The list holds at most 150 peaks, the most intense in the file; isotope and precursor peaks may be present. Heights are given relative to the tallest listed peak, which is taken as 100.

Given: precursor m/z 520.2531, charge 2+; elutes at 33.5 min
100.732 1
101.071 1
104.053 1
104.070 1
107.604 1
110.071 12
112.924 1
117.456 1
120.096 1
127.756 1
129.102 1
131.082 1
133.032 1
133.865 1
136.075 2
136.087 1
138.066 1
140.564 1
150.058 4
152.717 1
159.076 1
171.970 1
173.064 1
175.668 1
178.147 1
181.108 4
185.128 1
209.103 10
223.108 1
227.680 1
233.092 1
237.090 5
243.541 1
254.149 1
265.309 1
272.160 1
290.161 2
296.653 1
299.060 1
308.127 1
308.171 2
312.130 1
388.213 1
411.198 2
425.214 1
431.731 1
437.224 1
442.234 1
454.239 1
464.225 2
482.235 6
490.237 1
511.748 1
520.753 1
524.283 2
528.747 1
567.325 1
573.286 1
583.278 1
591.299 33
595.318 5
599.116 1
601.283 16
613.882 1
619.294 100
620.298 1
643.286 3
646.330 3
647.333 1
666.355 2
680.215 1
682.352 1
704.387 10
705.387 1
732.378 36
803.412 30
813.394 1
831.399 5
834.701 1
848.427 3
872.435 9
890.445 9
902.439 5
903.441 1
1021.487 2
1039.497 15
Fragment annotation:
ion	m/z
y1 +M	150.058
y2 +S	237.090
y3 +A	308.127
y8	831.399
y9 +A	902.439
b2 +HA	209.103
b3 +V	308.171
b5 +SS	482.235
b6 +H	619.294
b7 +I	732.378
b8 +A	803.412
b9 +S	890.445
y8-H2O	813.394
b3-H2O	290.161
b5-H2O	464.225
b6-H2O	601.283
b9-H2O	872.435
a2	181.108
a5	454.239
a6	591.299
a7	704.387
precursor	1039.497
internal AS-CO	131.082
internal AS	159.076
internal IA	185.128
internal IAS-H2O	254.149
internal IAS	272.160
internal SSH	312.130
internal VSSH	411.198
internal SSHI	425.214
M immonium	104.053
H immonium	110.071
b6 isotope	620.298
a7 isotope	705.387
y9 isotope	903.441
Match: HAVSSHIASM
ID confidence: 99%
Elemental formula: C43H70N14O14S; Monoisotopic mass: 1038.4917 Da; Matched intensity: 88%; Protein: E3 ubiquitin-protein ligase TRIP12 (TRIP12, Q14669); Precursor neutral mass: 1038.492 Da; Stretches of unproven order: none

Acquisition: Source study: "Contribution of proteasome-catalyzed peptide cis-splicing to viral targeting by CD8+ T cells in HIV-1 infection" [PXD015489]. The biological source of the sample is Homo sapiens. The sample: strain: CD4.221 HLA-C*03:03 transfectant; material: B cell line cells; treatment: HIV-1 NL4-3 infection; extract: HLA class I-bound peptides (W6/32 immunoprecipitation). The analysis was done without digesting the sample with a protease. MS used: Orbitrap Fusion Lumos.